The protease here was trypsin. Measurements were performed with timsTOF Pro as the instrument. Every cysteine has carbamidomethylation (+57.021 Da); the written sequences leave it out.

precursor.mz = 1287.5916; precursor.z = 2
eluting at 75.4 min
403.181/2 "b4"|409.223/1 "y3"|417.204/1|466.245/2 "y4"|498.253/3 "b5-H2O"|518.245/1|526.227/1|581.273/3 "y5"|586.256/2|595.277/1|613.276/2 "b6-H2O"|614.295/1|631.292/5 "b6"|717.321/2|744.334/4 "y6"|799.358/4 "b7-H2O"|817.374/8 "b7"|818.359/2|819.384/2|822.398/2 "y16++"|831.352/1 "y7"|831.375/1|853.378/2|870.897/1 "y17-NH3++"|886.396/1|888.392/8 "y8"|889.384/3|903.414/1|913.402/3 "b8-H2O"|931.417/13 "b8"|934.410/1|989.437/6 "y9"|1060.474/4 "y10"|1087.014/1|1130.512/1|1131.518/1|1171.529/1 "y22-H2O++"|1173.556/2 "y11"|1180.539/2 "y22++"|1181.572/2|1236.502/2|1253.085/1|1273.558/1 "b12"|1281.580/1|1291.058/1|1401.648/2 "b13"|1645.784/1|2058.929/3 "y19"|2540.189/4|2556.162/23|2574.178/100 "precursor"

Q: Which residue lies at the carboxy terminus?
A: R, arginine.

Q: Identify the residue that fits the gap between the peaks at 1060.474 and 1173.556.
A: Observed difference: 113.082. Matching residue: leucine or isoleucine (L/I). Residue mass: 113.084.

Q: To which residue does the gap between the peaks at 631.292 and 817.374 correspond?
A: The interval measures 186.082 and matches tryptophan (W), residue mass 186.079.

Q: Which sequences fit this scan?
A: DVTSLDWNPSGTQLATGSYDGYAR
Confidence: 99%
Alternative assignments: none found